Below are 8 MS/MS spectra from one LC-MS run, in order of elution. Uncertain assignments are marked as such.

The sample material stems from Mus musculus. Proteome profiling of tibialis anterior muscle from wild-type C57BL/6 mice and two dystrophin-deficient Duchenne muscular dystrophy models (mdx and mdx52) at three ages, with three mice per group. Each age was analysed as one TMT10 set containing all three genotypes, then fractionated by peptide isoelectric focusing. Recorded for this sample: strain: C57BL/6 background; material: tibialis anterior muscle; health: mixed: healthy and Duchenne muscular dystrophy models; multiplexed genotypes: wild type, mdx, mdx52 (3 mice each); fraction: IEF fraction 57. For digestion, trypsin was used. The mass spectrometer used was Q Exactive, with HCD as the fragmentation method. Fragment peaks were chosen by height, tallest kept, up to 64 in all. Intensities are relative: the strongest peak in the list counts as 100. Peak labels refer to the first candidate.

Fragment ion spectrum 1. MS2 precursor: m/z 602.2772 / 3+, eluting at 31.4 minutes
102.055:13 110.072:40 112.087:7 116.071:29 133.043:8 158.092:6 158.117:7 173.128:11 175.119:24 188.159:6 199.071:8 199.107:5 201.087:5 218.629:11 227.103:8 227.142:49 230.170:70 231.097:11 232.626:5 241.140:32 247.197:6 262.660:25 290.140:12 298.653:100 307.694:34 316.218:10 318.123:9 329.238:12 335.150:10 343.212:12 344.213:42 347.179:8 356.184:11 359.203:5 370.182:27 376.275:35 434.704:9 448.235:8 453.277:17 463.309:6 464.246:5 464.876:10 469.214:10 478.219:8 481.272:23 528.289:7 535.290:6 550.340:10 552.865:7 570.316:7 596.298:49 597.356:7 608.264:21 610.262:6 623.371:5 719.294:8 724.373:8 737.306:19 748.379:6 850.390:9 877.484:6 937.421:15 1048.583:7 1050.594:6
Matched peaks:
- 102.055: imm. E
- 110.072: imm. H
- 112.087: imm. R-NH3
- 133.043: imm. C(cam)
- 158.092: y1-NH3
- 175.119: y1
- 230.170: tag ion
- 232.626: b2-NH3++
- 241.140: b2++
- 290.140: b3-NH3++
- 298.653: b3++
- 316.218: a1
- 318.123: y2-NH3
- 335.150: y2
- 344.213: b1
- 370.182: b4++
- 434.704: b5++
- 448.235: y3
- 453.277: a2
- 464.246: b2-NH3
- 469.214: y7++
- 478.219: b6++
- 481.272: b2
- 596.298: b3
- 608.264: y4
- 719.294: y5-H2O
- 737.306: y5
- 850.390: y6
- 937.421: y7
ID: (tmt)-NHDE(me)ESLEC(cam)LC(cam)R, probability 85%; or (tmt)-NHDEE(me)SLEC(cam)LC(cam)R, probability 5%
Calculated monoisotopic mass: 1803.8083 Da

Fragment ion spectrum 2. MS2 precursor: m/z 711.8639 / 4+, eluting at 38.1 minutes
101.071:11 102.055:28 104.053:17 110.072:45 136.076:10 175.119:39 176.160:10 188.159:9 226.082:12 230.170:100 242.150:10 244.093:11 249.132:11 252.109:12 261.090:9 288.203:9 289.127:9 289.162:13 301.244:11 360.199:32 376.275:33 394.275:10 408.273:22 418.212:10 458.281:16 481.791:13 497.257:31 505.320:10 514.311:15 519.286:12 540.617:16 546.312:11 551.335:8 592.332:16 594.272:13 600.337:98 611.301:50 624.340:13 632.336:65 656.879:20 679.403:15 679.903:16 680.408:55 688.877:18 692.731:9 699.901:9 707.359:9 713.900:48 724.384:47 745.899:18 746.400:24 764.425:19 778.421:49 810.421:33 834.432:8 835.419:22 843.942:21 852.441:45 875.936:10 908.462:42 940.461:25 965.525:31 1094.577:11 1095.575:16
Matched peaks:
- 101.071: imm. Q
- 102.055: imm. E
- 104.053: imm. M
- 110.072: imm. H
- 175.119: y1
- 226.082: internal NE-H2O
- 230.170: tag ion
- 242.150: internal IQ
- 244.093: internal NE
- 249.132: y4++
- 252.109: internal NH
- 261.090: internal EM
- 289.162: y2
- 360.199: y3
- 408.273: b2++
- 418.212: y7-NH3++
- 458.281: b1
- 481.791: b3++
- 497.257: y4
- 540.617: b9+++
- 546.312: b4++
- 594.272: y5-NH3
- 611.301: y5
- 632.336: b6++
- 688.877: b7++
- 707.359: precursor-H2O++++
- 724.384: y6
- 745.899: b8++
- 746.400: b8++ isotope
- 810.421: b9++
- 835.419: y7-NH3
- 852.441: y7
- 875.936: b10++
- 940.461: b11++
- 965.525: y8
- 1094.577: y9
ID: (tmt)-K(succ)K(tmt)M(ox)EGDLNEMEIQLNHANR, probability 90%
Calculated monoisotopic mass: 2843.4312 Da

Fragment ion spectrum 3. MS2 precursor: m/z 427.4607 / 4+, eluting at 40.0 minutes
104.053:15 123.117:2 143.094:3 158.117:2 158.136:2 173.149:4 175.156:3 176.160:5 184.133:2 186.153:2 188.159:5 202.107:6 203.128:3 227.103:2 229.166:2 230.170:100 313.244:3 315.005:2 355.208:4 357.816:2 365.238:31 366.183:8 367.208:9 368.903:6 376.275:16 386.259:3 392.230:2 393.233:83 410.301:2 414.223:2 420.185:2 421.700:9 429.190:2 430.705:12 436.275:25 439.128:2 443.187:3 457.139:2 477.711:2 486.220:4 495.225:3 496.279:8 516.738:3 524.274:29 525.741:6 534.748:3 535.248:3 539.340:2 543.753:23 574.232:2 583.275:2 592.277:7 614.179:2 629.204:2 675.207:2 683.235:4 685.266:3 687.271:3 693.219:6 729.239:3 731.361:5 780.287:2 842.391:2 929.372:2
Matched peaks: no ion series assigned
ID: unidentified

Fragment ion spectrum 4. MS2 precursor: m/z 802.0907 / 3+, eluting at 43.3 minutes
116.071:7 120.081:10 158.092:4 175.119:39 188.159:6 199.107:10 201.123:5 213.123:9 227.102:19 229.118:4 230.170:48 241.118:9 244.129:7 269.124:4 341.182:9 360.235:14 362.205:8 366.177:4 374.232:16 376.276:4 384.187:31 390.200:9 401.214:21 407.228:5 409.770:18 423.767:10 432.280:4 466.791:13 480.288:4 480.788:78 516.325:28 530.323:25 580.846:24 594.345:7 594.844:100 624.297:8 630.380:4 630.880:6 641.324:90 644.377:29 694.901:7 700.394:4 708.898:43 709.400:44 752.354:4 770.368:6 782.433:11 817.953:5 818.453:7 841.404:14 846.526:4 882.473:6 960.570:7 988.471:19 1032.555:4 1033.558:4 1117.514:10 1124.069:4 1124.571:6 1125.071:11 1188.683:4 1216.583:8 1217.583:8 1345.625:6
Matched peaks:
- 120.081: imm. F
- 158.092: y1-NH3
- 175.119: y1
- 199.107: internal EP-CO
- 201.123: internal VE-CO
- 213.123: internal PE(me)-CO
- 227.102: internal EP
- 229.118: internal VE
- 230.170: tag ion
- 241.118: internal PE(me)
- 362.205: a1
- 374.232: b2++
- 384.187: y3-NH3
- 390.200: b1
- 401.214: y3
- 423.767: b3++
- 480.788: b4++
- 530.323: b5++
- 594.844: b6++
- 624.297: y5-NH3
- 641.324: y5
- 644.377: b7++
- 708.898: b8++
- 709.400: b8++ isotope
- 752.354: y6-H2O
- 770.368: y6
- 782.433: b9++
- 817.953: b10++
- 818.453: b10++ isotope
- 841.404: y7
- 846.526: b3
- 882.473: b11++
- 960.570: b4
- 988.471: y8
- 1117.514: y9
- 1188.683: b6
- 1216.583: y10
- 1217.583: y10 isotope
- 1345.625: y11
ID: (tmt)-C(cam)K(tmt)VNVEVEFAEPE(me)PER, probability 90%
Calculated monoisotopic mass: 2403.2510 Da

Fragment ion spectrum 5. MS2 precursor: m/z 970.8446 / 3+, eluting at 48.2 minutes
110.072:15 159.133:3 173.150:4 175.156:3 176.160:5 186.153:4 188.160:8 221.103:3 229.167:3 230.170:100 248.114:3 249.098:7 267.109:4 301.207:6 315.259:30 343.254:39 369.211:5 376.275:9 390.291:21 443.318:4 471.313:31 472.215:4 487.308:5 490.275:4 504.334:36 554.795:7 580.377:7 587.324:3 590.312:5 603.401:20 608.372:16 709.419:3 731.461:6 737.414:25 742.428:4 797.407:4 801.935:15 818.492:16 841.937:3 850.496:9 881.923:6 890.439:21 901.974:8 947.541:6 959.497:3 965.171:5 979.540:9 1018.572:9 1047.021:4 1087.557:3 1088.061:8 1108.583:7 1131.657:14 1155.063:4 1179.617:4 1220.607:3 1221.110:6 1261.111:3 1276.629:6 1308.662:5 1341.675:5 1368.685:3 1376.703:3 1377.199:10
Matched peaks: no ion series assigned
ID: no confident match

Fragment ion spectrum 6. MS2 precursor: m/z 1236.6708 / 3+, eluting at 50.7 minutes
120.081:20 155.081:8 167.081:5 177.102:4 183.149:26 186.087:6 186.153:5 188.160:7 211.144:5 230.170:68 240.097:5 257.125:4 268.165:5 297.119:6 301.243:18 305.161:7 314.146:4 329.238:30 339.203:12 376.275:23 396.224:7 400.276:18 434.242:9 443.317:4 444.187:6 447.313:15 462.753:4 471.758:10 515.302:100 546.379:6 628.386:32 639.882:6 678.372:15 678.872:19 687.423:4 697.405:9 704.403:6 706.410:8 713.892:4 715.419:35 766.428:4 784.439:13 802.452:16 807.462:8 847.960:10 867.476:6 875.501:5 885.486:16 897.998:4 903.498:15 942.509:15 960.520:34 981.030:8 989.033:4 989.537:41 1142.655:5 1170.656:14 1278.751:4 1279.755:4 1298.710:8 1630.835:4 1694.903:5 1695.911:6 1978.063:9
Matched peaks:
- 120.081: imm. F
- 155.081: internal GP
- 183.149: internal PI-CO
- 186.087: internal QG
- 211.144: internal PI
- 230.170: tag ion
- 257.125: internal QGA
- 268.165: internal GPI
- 301.243: a1
- 314.146: internal QGAG
- 329.238: b1
- 339.203: internal PIQ
- 376.275: y1
- 396.224: internal GPIQ
- 400.276: b2
- 447.313: y2
- 515.302: b3
- 546.379: y3
- 628.386: b4
- 639.882: y7++
- 687.423: a5
- 697.405: b5-H2O
- 704.403: y8++
- 706.410: y4
- 715.419: b5
- 784.439: b6-H2O
- 802.452: b6
- 807.462: y5
- 847.960: y11++
- 875.501: a7
- 885.486: b7-H2O
- 903.498: b7
- 942.509: b8-H2O
- 960.520: b8
- 981.030: y14-NH3++
- 989.537: y14++
- 1142.655: a10
- 1170.656: b10
- 1278.751: y7
- 1279.755: y7 isotope
- 1298.710: b11
- 1694.903: y11
- 1695.911: y11 isotope
- 1978.063: y14
ID: (tmt)-VADLSSTGPIQGAGFVPSVGTEENK(tmt)TC(cam)VAK(tmt) as its M+1 isotope, probability 99%
Calculated monoisotopic mass: 3705.9856 Da

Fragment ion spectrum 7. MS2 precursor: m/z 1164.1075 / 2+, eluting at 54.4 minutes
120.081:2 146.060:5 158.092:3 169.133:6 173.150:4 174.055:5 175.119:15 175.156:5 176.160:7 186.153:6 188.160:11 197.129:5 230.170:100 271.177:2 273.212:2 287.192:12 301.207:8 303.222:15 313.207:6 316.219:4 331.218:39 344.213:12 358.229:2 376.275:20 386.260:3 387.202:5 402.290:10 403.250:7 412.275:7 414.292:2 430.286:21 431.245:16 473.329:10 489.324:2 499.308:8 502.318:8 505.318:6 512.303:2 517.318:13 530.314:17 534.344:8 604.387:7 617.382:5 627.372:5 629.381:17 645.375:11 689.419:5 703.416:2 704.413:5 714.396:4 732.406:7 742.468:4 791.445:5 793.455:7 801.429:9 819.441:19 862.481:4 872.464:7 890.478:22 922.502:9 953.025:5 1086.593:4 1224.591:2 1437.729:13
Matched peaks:
- 120.081: imm. F
- 158.092: y1-NH3
- 169.133: internal PV-CO
- 175.119: y1
- 197.129: internal PV
- 230.170: tag ion
- 271.177: y2-NH3
- 303.222: a1
- 331.218: b1
- 387.202: internal PVW(kyn)
- 402.290: a2
- 412.275: b2-H2O
- 430.286: b2
- 489.324: a3
- 499.308: b3-H2O
- 517.318: b3
- 617.382: y5-H2O
- 627.372: b4-H2O
- 645.375: b4
- 704.413: a5
- 714.396: b5-H2O
- 732.406: b5
- 791.445: a6
- 793.455: y7
- 801.429: b6-H2O
- 819.441: b6
- 862.481: a7
- 872.464: b7-H2O
- 890.478: b7
- 922.502: y8
- 1086.593: b9
- 1224.591: y10-NH3
- 1437.729: y12
ID: (tmt)-TVSQSSAPVW(kyn)EESASFLIR, probability 90%
Calculated monoisotopic mass: 2326.2008 Da

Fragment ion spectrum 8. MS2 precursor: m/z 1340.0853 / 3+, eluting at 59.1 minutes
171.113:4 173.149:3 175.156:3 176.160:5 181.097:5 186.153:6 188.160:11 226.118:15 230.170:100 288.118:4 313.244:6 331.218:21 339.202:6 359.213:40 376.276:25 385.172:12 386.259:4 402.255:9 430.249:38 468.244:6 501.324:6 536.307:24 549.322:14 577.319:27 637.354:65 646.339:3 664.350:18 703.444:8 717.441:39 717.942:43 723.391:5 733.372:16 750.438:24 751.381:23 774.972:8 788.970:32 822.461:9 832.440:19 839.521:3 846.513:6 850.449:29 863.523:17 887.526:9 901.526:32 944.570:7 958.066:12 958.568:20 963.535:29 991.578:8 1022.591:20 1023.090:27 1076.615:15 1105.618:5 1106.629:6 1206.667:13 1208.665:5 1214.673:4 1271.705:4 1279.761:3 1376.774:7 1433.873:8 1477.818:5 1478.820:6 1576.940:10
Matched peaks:
- 171.113: internal GI
- 226.118: internal PQ
- 230.170: tag ion
- 288.118: internal TAD
- 331.218: a1
- 339.202: internal PQI
- 359.213: b1
- 376.276: y1
- 385.172: internal PTAD
- 402.255: a2
- 430.249: b2
- 468.244: internal PQIE
- 501.324: internal K(tmt)E(me)
- 536.307: y2
- 549.322: a3
- 577.319: b3
- 637.354: y3
- 646.339: b4-H2O
- 664.350: b4
- 717.441: b9++
- 717.942: b9++ isotope
- 723.391: a5
- 733.372: b5-H2O
- 750.438: y4
- 751.381: b5
- 788.970: b10++
- 822.461: a6
- 832.440: b6-H2O
- 850.449: b6
- 863.523: y5
- 901.526: b12++
- 958.066: b13++
- 958.568: b13++ isotope
- 963.535: b7
- 991.578: y6
- 1022.591: b14++
- 1023.090: b14++ isotope
- 1076.615: b8
- 1105.618: y7
- 1106.629: y7 isotope
- 1206.667: y8
- 1214.673: b18++
- 1376.774: y10
- 1433.873: b9
- 1477.818: y11
- 1478.820: y11 isotope
- 1576.940: b10
ID: (tmt)-EAFSSVIIK(tmt)E(me)PQIEPTADLTGITNQLITC(cam)K(tmt), probability 90%
Calculated monoisotopic mass: 4017.2317 Da